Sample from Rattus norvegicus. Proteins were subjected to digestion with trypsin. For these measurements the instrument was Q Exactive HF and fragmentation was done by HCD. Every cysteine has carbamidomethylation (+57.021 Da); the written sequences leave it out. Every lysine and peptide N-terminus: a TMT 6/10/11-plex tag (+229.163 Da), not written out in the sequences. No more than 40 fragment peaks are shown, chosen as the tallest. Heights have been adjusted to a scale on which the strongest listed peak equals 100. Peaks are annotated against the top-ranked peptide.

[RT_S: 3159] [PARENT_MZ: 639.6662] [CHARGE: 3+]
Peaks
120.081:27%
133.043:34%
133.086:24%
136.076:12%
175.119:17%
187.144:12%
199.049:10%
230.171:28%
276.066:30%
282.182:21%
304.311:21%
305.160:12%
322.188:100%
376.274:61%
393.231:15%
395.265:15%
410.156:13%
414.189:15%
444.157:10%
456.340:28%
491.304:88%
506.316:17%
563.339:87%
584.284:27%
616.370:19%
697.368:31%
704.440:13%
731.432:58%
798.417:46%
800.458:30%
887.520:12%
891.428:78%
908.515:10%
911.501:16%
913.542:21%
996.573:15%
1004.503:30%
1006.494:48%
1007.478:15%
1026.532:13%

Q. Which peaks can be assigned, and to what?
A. 120.081 = F immonium | 133.043 = C(cam) immonium | 136.076 = Y immonium | 175.119 = y1 | 230.171 = tag ion | 276.066 = int(CD) | 305.160 = y2-NH3 | 322.188 = y2 | 393.231 = b1 | 444.157 = int(PACD) | 506.316 = b2 | 563.339 = b3 | 584.284 = y4 | 697.368 = y5 | 731.432 = b5 | 798.417 = y6 | 911.501 = y7 | 1006.494 = b7 | 1026.532 = y8

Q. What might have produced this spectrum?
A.
- YLGPACDLTLFDFR, probability 99%